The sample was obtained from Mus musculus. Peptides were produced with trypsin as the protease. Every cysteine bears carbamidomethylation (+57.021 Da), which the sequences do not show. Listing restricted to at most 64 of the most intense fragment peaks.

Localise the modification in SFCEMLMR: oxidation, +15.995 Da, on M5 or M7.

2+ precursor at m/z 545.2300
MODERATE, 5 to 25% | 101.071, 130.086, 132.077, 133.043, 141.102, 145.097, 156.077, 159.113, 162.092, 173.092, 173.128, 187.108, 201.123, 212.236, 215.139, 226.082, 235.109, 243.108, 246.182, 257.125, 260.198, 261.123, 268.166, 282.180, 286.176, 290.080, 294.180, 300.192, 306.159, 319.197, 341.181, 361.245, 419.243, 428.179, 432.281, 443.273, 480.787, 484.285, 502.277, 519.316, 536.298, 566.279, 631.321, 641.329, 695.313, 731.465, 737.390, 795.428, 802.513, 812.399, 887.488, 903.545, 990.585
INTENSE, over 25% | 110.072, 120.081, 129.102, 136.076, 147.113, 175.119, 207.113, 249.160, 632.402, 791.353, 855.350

The location is M5: SFCEM(+15.99)LMR. What is seen for y2 at 306.159 and y3 at 419.243 fits M5 and does not fit M7.

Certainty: very strong, 99%
Peak labels: 120.081 (imm(F)), 133.043 (imm(C(cam))), 175.119 (y1), 207.113 (a2), 235.109 (b2), 306.159 (y2), 419.243 (y3), 428.179 (y6^2), 502.277 (y4-64), 566.279 (y4), 631.321 (y5-64), 791.353 (y6-64), 855.350 (y6)
Probable second peptide in the scan: VSTAVLSITAK, charge 2, m/z 545.33; its peaks: 147.113 (y1), 187.108 (b2), 319.197 (y3), 432.281 (y4), 519.316 (y5), 632.402 (y6), 731.465 (y7), 903.545 (y9), 990.585 (y10)